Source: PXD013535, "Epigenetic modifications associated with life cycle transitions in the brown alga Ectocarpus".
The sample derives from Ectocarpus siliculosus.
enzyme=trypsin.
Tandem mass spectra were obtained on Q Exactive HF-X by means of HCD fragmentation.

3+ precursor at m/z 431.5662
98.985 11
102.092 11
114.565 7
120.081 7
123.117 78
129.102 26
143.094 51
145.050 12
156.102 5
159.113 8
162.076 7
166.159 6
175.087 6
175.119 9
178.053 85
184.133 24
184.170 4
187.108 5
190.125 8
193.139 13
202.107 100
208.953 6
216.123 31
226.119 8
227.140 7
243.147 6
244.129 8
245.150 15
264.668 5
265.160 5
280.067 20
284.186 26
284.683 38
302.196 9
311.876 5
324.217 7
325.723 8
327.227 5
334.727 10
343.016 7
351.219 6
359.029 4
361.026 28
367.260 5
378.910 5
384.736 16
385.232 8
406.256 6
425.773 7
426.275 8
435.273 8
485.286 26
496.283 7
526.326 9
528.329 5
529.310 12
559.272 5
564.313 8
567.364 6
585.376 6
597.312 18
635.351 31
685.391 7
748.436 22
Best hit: VSDDKLAEFIR (highly likely)
Modifications: none; Formula: C57H93N15O19; Share of listed intensity explained: 13%; Source protein: Uncharacterized protein (Esi_0002_0150, D7FQ44); Location: 13-23; Neutral mass: 1291.677 Da; Stretches of unproven order: D4-K5, F9-I10
Identified fragments:
imm F: 120.081
a2: 159.113
y1: 175.119
b2: 187.108
y3: 435.273
y8²⁺: 496.283
y4: 564.313
y10²⁺: 597.312
y5: 635.351
y6: 748.436